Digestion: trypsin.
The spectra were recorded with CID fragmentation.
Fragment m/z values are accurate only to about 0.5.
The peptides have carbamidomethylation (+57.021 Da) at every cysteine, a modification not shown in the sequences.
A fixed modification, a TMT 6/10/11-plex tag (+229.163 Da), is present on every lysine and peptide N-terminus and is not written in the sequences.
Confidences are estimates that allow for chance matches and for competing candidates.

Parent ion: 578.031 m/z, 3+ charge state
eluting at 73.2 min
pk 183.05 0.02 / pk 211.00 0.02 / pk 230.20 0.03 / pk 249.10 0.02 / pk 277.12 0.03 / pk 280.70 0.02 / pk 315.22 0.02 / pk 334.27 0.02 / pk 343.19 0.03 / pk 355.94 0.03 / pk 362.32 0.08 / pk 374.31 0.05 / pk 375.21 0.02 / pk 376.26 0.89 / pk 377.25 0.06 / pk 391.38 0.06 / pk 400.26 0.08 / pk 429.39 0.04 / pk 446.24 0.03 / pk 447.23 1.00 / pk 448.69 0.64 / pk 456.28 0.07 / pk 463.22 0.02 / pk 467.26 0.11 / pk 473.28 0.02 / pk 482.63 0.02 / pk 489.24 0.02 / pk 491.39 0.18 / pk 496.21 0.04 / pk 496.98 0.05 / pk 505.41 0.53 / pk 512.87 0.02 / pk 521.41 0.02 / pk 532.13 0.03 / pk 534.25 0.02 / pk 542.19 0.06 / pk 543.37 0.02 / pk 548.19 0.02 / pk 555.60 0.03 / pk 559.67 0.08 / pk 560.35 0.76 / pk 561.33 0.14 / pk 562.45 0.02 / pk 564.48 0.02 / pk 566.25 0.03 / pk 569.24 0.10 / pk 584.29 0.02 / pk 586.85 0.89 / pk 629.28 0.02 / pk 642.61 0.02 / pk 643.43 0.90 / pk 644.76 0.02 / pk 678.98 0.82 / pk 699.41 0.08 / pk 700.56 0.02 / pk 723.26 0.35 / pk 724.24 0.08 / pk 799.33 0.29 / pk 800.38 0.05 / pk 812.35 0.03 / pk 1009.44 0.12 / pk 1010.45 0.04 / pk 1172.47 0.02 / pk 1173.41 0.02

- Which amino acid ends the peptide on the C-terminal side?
  It is lysine (K).

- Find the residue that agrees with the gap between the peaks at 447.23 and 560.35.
  Delta = 113.12; match: leucine or isoleucine (L/I) (residue mass 113.08).

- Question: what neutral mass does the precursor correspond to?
  Take the m/z, subtract 1.00728, multiply what remains by 3, and you get 1731.071 Da.

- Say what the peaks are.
  y1 +K (376.26) | y2 +A (447.23) | y3 +L (560.35) | y4 +Y (723.26) | y4++ (362.32) | y6++ +PL (467.26) | b1 +L (343.19) | b2 +L (456.28) | b3 +Q (584.29) | b5 +TN (799.33) | b5++ (400.26) | b6++ +P (448.69) | b7 +L (1009.44) | b7++ (505.41) | b8 +Y (1172.47) | b8++ (586.85) | b9++ +L (643.43) | b10++ +A (678.98) | b7-H2O++ (496.21) | y1 M+1 (377.25) | y3 M+1 (561.33) | y4 M+1 (724.24) | b5 M+1 (800.38) | b7 M+1 (1010.45)

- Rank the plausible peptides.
  1) LLQTNPLYLAK [almost certain, 99%]

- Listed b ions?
  b1, b2, b3, b5, b6, b7, b8, b9 and b10.

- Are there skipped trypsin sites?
  It has none.

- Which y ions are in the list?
  y1, y2, y3, y4 and y6.